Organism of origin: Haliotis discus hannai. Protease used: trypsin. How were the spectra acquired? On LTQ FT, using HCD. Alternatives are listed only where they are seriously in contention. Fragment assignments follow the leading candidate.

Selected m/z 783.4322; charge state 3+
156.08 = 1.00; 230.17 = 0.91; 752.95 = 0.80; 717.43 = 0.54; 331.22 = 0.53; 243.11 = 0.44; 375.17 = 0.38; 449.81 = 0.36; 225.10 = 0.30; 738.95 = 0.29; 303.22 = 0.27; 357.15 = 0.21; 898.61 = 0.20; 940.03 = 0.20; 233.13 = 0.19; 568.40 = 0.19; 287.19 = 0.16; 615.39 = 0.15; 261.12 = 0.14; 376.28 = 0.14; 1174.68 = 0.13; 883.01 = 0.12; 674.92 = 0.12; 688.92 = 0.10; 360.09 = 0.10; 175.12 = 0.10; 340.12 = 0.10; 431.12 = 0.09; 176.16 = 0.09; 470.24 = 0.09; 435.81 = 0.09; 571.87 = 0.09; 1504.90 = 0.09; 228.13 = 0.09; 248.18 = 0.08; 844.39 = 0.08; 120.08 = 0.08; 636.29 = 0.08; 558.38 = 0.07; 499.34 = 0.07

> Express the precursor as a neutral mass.
Neutral mass = 3 × (m/z − 1.00728) = 2347.275 Da.

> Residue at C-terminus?
It is histidine (H).

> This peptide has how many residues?
Residues: 17.

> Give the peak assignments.
156.08 is y1 +H, 243.11 is y2 +S, 357.15 is y3 +N, 470.24 is y4 +L, 844.39 is y7 +PYN, 331.22 is b1 +[TMT6plex]-T, 898.61 is b4 +PLK[TMT6plex], 449.81 is b4++, 571.87 is b6++ +PF, 615.39 is b7++ +S, 688.92 is b8++ +F, 717.43 is b9++ +G, 1504.90 is b10 +A, 752.95 is b10++, 883.01 is b12++ +PY, 940.03 is b13++ +N, 225.10 is y2-H2O, 340.12 is y3-NH3, 303.22 is a1, 228.13 is internal-NL, 233.13 is internal-PY-CO, 261.12 is internal-PY, 375.17 is internal-PYN, 568.40 is internal-PLK[TMT6plex], 120.08 is imm F, 230.17 is whole tag

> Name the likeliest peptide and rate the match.
* [TMT6plex]-TPLK[TMT6plex]PFSFGAPYNLNSH	99%

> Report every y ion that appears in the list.
y1, y2, y3, y4 and y7.